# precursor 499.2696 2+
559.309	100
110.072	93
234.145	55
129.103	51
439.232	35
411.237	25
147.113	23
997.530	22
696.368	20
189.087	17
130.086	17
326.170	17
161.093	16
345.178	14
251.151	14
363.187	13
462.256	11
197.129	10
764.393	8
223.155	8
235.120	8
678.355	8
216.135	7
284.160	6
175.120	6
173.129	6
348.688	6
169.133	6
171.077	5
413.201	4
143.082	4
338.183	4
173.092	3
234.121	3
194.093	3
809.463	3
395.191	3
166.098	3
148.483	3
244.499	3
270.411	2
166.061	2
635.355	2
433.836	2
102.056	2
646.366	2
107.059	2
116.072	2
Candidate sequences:
1. TSLHPVESK, probability 99%
Modifications: none | Monoisotopic mass: 996.5240 Da | Precursor error: +0.6 ppm | Explained intensity: 92% | Backbone bonds with an ion: 7 of 8 | Observed mass: 996.525 Da | Stretches of unproven order: T1-S2
Fragment annotation: 102.06: imm. E, 110.07: imm. H, 129.10: y1-H2O, 130.09: y1-NH3, 147.11: y1, 161.09: a2, 169.13: PV-CO internal, 171.08: b2-H2O, 189.09: b2, 197.13: PV internal, 216.14: y2-H2O, 223.16: LH-CO internal, 234.15: y2, 235.12: HP internal, 251.15: LH internal, 284.16: b3-H2O, 326.17: PVE internal, 338.18: SLH internal, 345.18: y3-H2O, 348.69: y6++, 363.19: y3, 411.24: a4, 413.20: PVES internal, 439.23: b4, 462.26: y4, 559.31: y5, 635.36: b6, 678.36: y6-H2O, 696.37: y6, 764.39: b7, 997.53: p

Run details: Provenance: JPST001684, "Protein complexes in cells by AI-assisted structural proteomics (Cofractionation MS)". Derived from Bacillus subtilis subsp. subtilis str. 168. Sample conditions: strain: 168. Digestion was done with trypsin. Spectra from Q Exactive.